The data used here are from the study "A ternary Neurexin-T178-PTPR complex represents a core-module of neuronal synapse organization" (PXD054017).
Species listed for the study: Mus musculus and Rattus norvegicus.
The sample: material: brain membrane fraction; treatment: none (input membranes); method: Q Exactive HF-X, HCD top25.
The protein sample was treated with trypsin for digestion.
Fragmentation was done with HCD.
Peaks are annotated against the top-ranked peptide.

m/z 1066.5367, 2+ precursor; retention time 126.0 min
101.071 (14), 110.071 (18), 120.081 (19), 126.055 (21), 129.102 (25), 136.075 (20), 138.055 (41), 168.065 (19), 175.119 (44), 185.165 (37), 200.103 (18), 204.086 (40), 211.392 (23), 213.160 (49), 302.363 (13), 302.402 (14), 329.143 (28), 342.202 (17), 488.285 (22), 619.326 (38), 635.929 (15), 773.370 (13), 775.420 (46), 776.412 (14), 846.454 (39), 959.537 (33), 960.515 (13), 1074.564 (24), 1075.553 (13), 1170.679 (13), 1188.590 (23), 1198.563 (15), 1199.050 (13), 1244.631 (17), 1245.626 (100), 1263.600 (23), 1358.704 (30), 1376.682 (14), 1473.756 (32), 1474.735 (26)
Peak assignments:
immonium Q	101.071
immonium F	120.081
y1-H2O	129.102
immonium Y	136.075
b2	200.103
b3	329.143
y11-H2O	1245.626
y11	1263.600
y12-H2O	1358.704
y12	1376.682
Peptide: AQEIADKIYNLFNGYTSGK, about even